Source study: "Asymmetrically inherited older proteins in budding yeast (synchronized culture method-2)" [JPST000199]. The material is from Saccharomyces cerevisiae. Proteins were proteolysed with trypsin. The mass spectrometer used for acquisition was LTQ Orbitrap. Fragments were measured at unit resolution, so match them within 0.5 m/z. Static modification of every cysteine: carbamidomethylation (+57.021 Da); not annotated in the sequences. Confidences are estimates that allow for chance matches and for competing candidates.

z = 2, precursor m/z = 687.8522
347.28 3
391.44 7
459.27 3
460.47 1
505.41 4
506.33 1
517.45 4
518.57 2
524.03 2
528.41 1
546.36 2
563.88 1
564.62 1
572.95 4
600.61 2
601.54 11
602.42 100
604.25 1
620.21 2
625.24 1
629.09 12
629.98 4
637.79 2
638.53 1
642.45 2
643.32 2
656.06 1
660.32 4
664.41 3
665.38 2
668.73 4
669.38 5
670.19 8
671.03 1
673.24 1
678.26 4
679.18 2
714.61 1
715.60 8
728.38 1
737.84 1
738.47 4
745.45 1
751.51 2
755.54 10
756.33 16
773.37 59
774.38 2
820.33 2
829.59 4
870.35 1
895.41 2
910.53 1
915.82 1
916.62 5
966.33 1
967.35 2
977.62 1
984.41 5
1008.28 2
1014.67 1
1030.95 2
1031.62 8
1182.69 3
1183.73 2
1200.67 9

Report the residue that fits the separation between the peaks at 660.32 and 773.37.
Gap 113.05: leucine or isoleucine (L/I), residue mass 113.08.

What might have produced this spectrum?
DDIDSNIPNPLR[+6.0201] - very strong, 99%

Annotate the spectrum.
y3 (391.44) | b4 (459.27) | y4 (505.41) | y4 isotope (506.33) | y10 2+ (572.95) | y5 (602.42) | b6-H2O (642.45) | b6 (660.32) | y6 (715.60) | b7-H2O (755.54) | b7-NH3 (756.33) | b7 (773.37) | b7 isotope (774.38) | y7 (829.59) | y8 (916.62) | b9 (984.41) | y9 (1031.62)

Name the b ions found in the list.
b4, b6, b7 and b9.

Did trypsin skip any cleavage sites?
None present.